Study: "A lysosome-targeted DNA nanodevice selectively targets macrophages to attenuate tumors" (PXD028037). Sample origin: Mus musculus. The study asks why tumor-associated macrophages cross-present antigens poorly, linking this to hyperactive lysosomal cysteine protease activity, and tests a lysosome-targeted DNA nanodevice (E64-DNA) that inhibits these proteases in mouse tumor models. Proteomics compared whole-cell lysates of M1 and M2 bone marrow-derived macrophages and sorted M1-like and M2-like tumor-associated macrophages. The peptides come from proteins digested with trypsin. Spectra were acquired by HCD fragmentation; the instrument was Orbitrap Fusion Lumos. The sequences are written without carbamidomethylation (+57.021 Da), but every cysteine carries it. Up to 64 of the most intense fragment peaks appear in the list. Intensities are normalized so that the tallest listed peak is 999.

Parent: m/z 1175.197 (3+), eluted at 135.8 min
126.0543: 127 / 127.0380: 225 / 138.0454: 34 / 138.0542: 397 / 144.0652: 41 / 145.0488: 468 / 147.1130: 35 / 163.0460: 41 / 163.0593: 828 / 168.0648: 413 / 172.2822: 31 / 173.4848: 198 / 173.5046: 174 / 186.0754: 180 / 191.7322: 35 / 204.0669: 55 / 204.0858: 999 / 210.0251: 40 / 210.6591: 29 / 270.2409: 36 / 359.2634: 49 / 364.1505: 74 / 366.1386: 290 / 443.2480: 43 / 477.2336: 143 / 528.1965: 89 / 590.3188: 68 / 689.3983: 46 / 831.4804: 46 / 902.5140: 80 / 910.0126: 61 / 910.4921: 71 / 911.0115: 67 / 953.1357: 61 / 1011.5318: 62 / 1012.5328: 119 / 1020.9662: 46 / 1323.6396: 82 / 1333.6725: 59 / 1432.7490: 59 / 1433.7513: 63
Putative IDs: unassigned